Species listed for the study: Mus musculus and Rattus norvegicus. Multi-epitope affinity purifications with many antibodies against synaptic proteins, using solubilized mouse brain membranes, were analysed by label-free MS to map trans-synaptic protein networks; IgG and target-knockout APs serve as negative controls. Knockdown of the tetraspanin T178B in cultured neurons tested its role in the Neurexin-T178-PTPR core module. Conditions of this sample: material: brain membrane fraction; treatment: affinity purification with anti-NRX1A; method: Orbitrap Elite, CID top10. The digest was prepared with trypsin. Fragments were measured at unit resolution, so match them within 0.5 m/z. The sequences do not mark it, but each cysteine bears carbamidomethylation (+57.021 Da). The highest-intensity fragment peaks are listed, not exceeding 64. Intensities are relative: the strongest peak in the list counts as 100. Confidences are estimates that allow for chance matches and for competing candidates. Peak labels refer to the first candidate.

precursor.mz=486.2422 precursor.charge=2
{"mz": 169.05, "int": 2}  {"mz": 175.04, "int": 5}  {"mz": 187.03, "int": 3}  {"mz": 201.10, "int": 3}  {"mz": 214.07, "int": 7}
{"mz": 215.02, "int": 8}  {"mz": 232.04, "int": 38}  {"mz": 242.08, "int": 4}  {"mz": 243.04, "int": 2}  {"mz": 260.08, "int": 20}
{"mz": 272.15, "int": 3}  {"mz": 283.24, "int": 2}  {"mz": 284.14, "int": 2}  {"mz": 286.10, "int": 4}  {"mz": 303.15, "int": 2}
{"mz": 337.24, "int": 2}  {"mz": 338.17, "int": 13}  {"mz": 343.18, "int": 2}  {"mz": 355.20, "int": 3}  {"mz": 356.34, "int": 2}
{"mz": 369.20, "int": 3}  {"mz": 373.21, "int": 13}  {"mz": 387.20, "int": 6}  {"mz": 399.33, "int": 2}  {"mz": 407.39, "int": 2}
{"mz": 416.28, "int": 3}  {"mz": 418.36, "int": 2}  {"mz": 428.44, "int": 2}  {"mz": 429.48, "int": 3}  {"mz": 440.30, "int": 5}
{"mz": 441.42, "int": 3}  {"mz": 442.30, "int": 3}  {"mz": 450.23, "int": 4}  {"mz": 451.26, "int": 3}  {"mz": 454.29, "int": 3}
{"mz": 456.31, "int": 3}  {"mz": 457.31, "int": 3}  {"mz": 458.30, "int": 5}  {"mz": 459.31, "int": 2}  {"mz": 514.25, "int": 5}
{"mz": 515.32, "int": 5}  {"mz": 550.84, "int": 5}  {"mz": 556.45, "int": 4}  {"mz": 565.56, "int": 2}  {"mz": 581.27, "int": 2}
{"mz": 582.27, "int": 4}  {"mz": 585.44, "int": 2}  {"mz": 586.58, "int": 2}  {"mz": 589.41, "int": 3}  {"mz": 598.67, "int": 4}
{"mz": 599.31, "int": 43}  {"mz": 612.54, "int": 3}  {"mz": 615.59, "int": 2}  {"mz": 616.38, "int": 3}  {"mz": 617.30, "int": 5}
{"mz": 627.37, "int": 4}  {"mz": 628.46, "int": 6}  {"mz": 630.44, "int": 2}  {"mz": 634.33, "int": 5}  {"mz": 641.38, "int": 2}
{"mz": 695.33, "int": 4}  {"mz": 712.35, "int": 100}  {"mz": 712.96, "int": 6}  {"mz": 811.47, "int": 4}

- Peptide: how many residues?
  The peptide is 7 residues long.

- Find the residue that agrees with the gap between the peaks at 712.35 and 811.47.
  Difference 99.12, in line with valine (V) (residue mass 99.07).

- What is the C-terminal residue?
  Arginine, written R.

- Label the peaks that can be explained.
    175.04 y1
  232.04 a2
  242.08 b2-H2O
  260.08 b2
  338.17 y2
  355.20 b3-H2O
  373.21 b3
  582.27 y4-NH3
  599.31 y4
  616.38 b5-H2O
  617.30 b5-NH3
  634.33 b5
  695.33 y5-NH3
  712.35 y5
  811.47 y6

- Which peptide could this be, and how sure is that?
  CVLNFYR
Certainty: almost certain

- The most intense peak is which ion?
  The peak at m/z 712.35 is the ion y5, which here means the last 5 residues (LNFYR), charge 1+.

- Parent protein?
  A-type voltage-gated potassium channel KCND3 (Kcnd3, Q9Z0V1, Mus musculus), residues 93 to 99; number of other genes with the same peptide: 1.

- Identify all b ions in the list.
  b2, b3 and b5.

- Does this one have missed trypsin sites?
  It has none.